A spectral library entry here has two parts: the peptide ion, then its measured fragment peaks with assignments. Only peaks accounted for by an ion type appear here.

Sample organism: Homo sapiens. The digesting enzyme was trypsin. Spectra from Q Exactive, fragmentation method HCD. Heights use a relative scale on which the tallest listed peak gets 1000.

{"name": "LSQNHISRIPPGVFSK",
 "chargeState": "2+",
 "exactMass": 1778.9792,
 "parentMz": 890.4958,
 "peak_mz": [731.407, 1049.583, 936.500, 881.987, 1021.591, 1087.627, 381.214, 129.102, 234.144, 1399.784, 634.356, 580.282, 881.492, 1200.715, 693.366, 155.081, 700.395, 147.113, 552.287, 127.087, 817.442, 713.399, 650.858, 351.203, 1546.844, 1337.776, 773.933, 1146.640, 833.954, 1032.557, 669.388, 498.272, 844.506, 252.133, 573.821, 726.415, 1300.715, 780.409, 665.373, 1519.862, 525.299, 790.441, 130.086, 216.134, 311.173, 1518.860, 1451.812, 1000.594, 480.286, 808.935, 585.308, 919.487, 537.303, 173.128, 468.757],
 "intensity": [1000, 684, 366, 348, 326, 291, 263, 203, 198, 189, 177, 172, 171, 166, 163, 160, 153, 144, 123, 122, 112, 111, 109, 105, 93, 91, 88, 87, 84, 84, 81, 74, 73, 72, 71, 65, 64, 61, 61, 55, 53, 52, 51, 50, 49, 47, 47, 46, 45, 45, 43, 39, 38, 37, 36],
 "ion": ["y7", "b9", "b8", "precursor-NH3²⁺", "a9", "y10", "y3", "y1-H2O", "y2", "b13", "y6", "b5", "precursor-H2O²⁺", "y11", "b6", "int PG", "b13²⁺", "y1", "a5", "int PG-CO", "b15²⁺", "y7-H2O", "b12²⁺", "int PPGV", "b14", "y12", "b14²⁺", "b10", "y15²⁺", "b9-NH3", "y12²⁺", "int PPGVF", "y8", "int PPG", "b10²⁺", "y13²⁺", "b12", "b7", "a6", "a14 M+1", "b9²⁺", "y14²⁺", "y1-NH3", "y2-H2O", "b3-H2O", "a14", "y13", "y9", "y4", "b15-NH3²⁺", "int PPGVFS", "b8-NH3", "y5", "a2", "b8²⁺"]}
Probability: 99%

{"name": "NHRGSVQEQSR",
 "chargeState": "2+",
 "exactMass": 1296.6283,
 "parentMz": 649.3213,
 "peak_mz": [640.808, 890.429, 640.316, 390.208, 908.430, 110.071, 175.119, 252.109, 1029.505, 592.298, 408.209, 523.770, 583.785, 235.082, 518.750, 1123.529, 779.393, 454.719, 634.311, 245.125, 647.309, 1036.489, 112.087, 158.093, 651.332, 391.184, 373.180, 880.437, 515.259, 562.267, 833.407, 872.422, 262.151, 157.109, 1105.501, 746.375, 873.414, 630.279, 762.364, 386.168, 552.265, 224.114, 446.209, 1046.521],
 "intensity": [1000, 271, 208, 148, 146, 145, 142, 129, 111, 96, 85, 81, 77, 60, 58, 47, 46, 40, 37, 36, 35, 35, 34, 33, 31, 28, 28, 27, 26, 26, 25, 25, 25, 24, 23, 22, 16, 16, 15, 14, 14, 13, 13, 11],
 "ion": ["precursor-NH3²⁺", "y8", "precursor-H2O²⁺", "y3", "b8", "H immonium", "y1", "b2", "y9-NH3", "y10²⁺", "b3", "y9²⁺", "y10-NH3²⁺", "b2-NH3", "b9²⁺", "b10", "b7", "b8²⁺", "b6-NH3", "y2-NH3", "y5", "b9", "R-NH3 immonium", "y1-NH3", "b6", "b3-NH3", "y3-NH3", "a8", "y9-NH3²⁺", "b10²⁺", "y7", "y8-H2O", "y2", "y1-H2O", "b10-H2O", "y6", "y8-NH3", "y5-NH3", "b7-NH3", "int QEQ", "b5", "a2", "b8-NH3²⁺", "y9"]}
Probability: 99%

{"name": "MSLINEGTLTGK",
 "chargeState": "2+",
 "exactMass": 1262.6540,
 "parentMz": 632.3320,
 "peak_mz": [819.418, 314.152, 129.102, 932.503, 104.053, 576.335, 219.079, 332.163, 215.139, 147.112, 305.181, 201.069, 199.180, 705.379, 191.084, 204.134, 1045.586, 130.086, 197.128, 1132.618, 173.128, 418.264, 201.123, 802.392, 102.055, 801.406, 228.135, 244.092, 519.314, 227.175, 186.125, 402.159, 623.332, 914.496],
 "intensity": [1000, 836, 731, 508, 493, 393, 365, 334, 268, 262, 253, 242, 238, 231, 224, 200, 175, 171, 170, 163, 138, 133, 131, 115, 114, 94, 82, 79, 75, 71, 63, 59, 47, 44],
 "ion": ["y8", "b3-H2O", "y1-H2O", "y9", "M immonium", "y6", "b2", "b3", "int TL", "y1", "y3", "b2-H2O", "int LI-CO", "y7", "a2", "y2", "y10", "y1-NH3", "int TL-H2O", "y11", "int SL-CO", "y4", "int SL", "y8-NH3", "E immonium", "y8-H2O", "int IN", "int NE", "y5", "int LI", "y2-H2O", "int NEGT", "precursor-H2O²⁺", "y9-H2O"]}
Probability: 99%

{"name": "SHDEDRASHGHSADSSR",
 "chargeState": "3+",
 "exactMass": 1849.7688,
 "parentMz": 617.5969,
 "peak_mz": [813.845, 225.098, 622.278, 349.182, 611.592, 588.585, 756.332, 816.358, 634.297, 380.172, 805.335, 535.246, 1092.444, 1035.422, 759.336, 751.802, 197.103, 195.088, 615.255, 408.682, 804.838, 340.124, 691.808, 167.093, 546.725, 175.119, 898.363, 747.824, 464.210, 747.327, 399.677, 518.217, 477.212, 371.165, 584.191, 1007.427, 207.088, 880.355, 742.797, 658.775, 649.768, 604.268, 811.328, 509.206, 469.167, 740.295, 537.720, 253.093, 783.339, 953.412, 1111.487, 322.114, 625.785, 1064.448, 605.255, 741.323, 504.560, 1074.426, 556.244, 158.092, 542.899, 683.294, 798.344, 1040.448],
 "intensity": [1000, 711, 576, 457, 353, 302, 278, 217, 196, 184, 183, 178, 177, 166, 163, 156, 144, 134, 126, 125, 115, 113, 112, 109, 107, 100, 82, 66, 64, 62, 61, 61, 59, 55, 54, 49, 48, 47, 47, 45, 42, 42, 41, 40, 37, 36, 34, 34, 33, 31, 31, 30, 28, 28, 26, 25, 24, 23, 22, 21, 21, 21, 19, 19],
 "ion": ["y15²⁺", "b2", "y6", "y3", "precursor-H2O³⁺", "y16³⁺", "y14²⁺", "y8", "y12²⁺", "y7²⁺", "y15-NH3²⁺", "y5", "b10", "b9", "y7", "b14²⁺", "a2", "int HG", "b11²⁺", "y8²⁺", "y15-H2O²⁺", "b3", "y13²⁺", "int HG-CO", "b10²⁺", "y1", "b8", "y14-NH3²⁺", "y4", "y14-H2O²⁺", "y8-H2O²⁺", "b9²⁺", "y9²⁺", "y7-H2O²⁺", "b5", "a9", "b2-H2O", "b8-H2O", "b14-H2O²⁺", "b12²⁺", "b12-H2O²⁺", "y6-H2O", "b7", "b9-H2O²⁺", "b4", "b6", "b10-H2O²⁺", "int HD", "a7", "y9", "y11", "b3-H2O", "y12-NH3²⁺", "a10", "y6-NH3", "y7-H2O", "y14³⁺", "b10-H2O", "y11²⁺", "y1-NH3", "y15³⁺", "y13-NH3²⁺", "y8-H2O", "y10"]}
Probability: 99%

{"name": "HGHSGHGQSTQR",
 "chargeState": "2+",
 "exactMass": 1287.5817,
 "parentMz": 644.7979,
 "peak_mz": [195.088, 957.453, 547.757, 576.267, 635.794, 110.071, 870.419, 314.136, 1094.520, 676.339, 538.753, 175.119, 567.266, 1151.526, 813.390, 332.145, 939.442, 225.099, 479.225, 613.247, 458.189, 798.331],
 "intensity": [1000, 964, 917, 783, 758, 678, 623, 567, 470, 419, 398, 242, 226, 218, 207, 174, 157, 140, 127, 121, 117, 96],
 "ion": ["b2", "y9", "y10²⁺", "y11²⁺", "precursor-H2O²⁺", "H immonium", "y8", "b3-H2O", "y10", "y6", "y10-H2O²⁺", "y1", "y11-H2O²⁺", "y11", "y7", "b3", "y9-H2O", "int HS", "y9²⁺", "b6", "b5-H2O", "b8"]}
Probability: 99%